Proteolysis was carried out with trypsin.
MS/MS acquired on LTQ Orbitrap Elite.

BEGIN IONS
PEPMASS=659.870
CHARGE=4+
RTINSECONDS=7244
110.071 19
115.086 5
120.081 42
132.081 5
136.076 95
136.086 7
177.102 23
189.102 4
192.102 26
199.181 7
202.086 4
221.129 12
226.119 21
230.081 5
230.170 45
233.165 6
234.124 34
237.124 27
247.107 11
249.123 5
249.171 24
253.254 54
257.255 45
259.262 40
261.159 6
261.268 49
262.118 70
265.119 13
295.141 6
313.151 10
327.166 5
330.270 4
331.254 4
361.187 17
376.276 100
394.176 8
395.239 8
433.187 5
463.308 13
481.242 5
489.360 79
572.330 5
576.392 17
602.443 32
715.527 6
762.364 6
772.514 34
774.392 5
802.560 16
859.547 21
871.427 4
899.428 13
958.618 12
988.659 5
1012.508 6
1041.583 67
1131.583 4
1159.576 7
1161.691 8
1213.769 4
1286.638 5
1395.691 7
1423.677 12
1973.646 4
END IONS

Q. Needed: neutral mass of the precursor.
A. 2635.451 Da [(m/z − 1.00728) × 4].

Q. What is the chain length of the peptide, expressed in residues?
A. The peptide is 18 residues long.

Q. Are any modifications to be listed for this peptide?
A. Modified: yes (carbamidomethylation on C7, a TMT 6/10/11-plex tag on K8 and a TMT 6/10/11-plex tag on K18).

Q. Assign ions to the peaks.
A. [(376.28, "y1 +K(tmt)"), (489.36, "y2 +I"), (602.44, "y3 +L"), (715.53, "y4 +L"), (802.56, "y5 +S"), (988.66, "y7 +SV"), (1213.77, "y9 +PQ"), (265.12, "b2 +YT"), (1286.64, "b8"), (1423.68, "b9 +H"), (247.11, "b2-H2O"), (394.18, "b3-H2O"), (237.12, "a2"), (1395.69, "a9"), (295.14, "int PQS-H2O"), (313.15, "int PQS"), (762.36, "int EDC(cam)K(tmt)"), (110.07, "immonium H"), (120.08, "immonium F"), (136.08, "immonium Y"), (230.17, "intact tag")]

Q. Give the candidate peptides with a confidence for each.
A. YTFIEDC(cam)K(tmt)HPQSVSLLIK(tmt) [99%]

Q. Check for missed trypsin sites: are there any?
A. No cut occurred after K8, so the count is 1.

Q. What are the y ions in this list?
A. y1, y2, y3, y4, y5, y7 and y9.